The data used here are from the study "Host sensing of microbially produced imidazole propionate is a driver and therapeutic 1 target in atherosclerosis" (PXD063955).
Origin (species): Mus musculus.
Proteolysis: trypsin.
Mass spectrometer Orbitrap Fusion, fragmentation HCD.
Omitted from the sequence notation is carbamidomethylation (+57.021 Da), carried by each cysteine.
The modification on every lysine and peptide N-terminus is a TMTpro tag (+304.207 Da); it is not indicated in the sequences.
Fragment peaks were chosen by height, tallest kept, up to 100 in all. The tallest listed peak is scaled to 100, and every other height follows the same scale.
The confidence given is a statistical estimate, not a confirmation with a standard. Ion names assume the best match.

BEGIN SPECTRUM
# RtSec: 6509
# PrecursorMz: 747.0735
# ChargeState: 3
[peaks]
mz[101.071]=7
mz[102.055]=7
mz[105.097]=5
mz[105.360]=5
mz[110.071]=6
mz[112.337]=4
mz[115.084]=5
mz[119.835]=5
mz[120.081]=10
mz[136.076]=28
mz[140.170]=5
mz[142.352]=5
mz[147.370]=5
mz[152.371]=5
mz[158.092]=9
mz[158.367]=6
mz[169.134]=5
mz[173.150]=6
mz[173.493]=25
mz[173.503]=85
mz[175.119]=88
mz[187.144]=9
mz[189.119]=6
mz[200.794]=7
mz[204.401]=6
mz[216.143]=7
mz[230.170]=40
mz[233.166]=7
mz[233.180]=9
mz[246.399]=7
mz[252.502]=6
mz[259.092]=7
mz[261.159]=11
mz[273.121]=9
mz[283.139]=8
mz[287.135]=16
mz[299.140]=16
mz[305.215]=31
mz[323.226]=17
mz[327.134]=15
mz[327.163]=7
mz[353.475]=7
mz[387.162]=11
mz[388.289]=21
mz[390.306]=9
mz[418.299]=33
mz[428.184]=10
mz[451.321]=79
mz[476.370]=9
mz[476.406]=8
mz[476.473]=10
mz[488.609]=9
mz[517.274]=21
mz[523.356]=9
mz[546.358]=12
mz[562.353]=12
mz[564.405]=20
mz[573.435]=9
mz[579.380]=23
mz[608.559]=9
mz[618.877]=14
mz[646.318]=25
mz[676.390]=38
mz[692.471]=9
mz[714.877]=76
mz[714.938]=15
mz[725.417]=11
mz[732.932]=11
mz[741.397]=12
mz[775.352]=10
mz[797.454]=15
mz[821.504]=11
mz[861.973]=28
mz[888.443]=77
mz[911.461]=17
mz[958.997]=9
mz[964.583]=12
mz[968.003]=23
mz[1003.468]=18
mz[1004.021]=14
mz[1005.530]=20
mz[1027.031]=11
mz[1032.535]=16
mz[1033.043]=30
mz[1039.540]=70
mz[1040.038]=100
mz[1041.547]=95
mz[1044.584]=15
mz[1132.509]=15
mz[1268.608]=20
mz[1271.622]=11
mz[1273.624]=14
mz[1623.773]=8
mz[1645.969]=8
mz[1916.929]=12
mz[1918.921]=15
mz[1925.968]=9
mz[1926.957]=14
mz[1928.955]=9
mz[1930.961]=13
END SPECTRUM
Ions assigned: 101.071: immonium Q, 102.055: immonium E, 158.092: y1-NH3, 175.119: y1, 273.121: y2-NH3, 305.215: intact tag, 387.162: y3-NH3, 390.306: a1, 418.299: b1, 517.274: y4, 546.358: b2, 618.877: b5++, 646.318: y5, 676.390: b6++, 732.932: b7++, 741.397: parent-NH3+++, 775.352: y6, 797.454: b8++, 861.973: b9++, 888.443: y7, 911.461: y12++, 1003.468: y8, 1033.043: b12++, 1132.509: y9
Peptide candidates:
* LQEKEDLQ[Deamidated]ELNDR (prob. 99%)
Modifications: deamidation on Q8; Calculated mass: 2238.1989 Da; Bonds covered: 9 of 12; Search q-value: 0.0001; From protein: Prelamin-A/C (Lmna, P48678); Location: 29-41; Organism: Mus musculus; Precursor neutral mass: 2238.199 Da